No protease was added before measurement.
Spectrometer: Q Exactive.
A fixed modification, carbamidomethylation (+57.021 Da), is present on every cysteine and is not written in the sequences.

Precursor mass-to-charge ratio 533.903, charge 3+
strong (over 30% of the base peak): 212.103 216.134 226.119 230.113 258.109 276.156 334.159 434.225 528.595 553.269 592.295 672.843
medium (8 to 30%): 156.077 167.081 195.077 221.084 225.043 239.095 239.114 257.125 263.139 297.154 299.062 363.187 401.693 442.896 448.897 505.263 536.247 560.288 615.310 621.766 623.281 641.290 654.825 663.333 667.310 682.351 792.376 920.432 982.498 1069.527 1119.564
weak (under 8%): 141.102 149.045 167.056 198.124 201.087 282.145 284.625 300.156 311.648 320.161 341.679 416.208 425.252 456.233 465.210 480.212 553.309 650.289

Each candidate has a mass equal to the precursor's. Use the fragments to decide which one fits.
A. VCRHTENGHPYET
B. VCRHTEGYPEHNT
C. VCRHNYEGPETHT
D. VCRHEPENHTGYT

C: VCRHNYEGPETHT.

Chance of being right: 99%
Peak labels: y2-H2O (239.114), y2 (257.125), b5²⁺ (334.159), b3 (416.208), b7²⁺ (480.212), b4 (553.269), b10²⁺ (621.766), y6-H2O (623.281), y6 (641.290), b5-NH3 (650.289), b5 (667.310)